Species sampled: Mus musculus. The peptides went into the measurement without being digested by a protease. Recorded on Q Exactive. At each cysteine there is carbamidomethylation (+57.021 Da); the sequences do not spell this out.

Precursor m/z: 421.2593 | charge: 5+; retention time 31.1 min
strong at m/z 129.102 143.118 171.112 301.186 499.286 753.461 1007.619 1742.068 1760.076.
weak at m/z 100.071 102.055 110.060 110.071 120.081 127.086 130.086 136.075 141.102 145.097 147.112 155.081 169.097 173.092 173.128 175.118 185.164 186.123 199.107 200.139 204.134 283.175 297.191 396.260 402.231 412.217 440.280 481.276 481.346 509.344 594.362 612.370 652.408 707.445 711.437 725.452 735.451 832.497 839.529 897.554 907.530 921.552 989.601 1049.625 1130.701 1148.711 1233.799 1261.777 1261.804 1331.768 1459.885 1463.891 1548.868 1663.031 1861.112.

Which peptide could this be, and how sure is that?
1) AVATPAKKNITPAKVIPTPGK (very strong)

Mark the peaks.
m/z 147.112: y(1)
m/z 204.134: y(2)
m/z 301.186: y(3)
m/z 402.231: y(4)
m/z 499.286: y(5)
m/z 612.370: y(6)
m/z 711.437: y(7)
m/z 839.529: y(8)
m/z 1007.619: y(10)
m/z 1463.891: y(14)
m/z 1663.031: y(16)
m/z 1760.076: y(17)
m/z 1861.112: y(18)
m/z 171.112: b(2)
m/z 129.102: y(1)-18
m/z 130.086: y(1)-17
m/z 186.123: y(2)-18
m/z 283.175: y(3)-18
m/z 481.276: y(5)-18
m/z 594.362: y(6)-18
m/z 1742.068: y(17)-18
m/z 143.118: a(2)
m/z 127.086: internal PG-28
m/z 141.102: internal PA-28
m/z 145.097: internal AT-28
m/z 155.081: internal PG
m/z 169.097: internal PA
m/z 173.092: internal AT
m/z 199.107: internal TP
m/z 200.139: internal AK
m/z 297.191: internal PAK
m/z 396.260: internal PAKV
m/z 509.344: internal PAKVI
m/z 652.408: internal PAKKNI

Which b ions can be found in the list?
b2.

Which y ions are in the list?
y1, y2, y3, y4, y5, y6, y7, y8, y10, y14, y16, y17 and y18.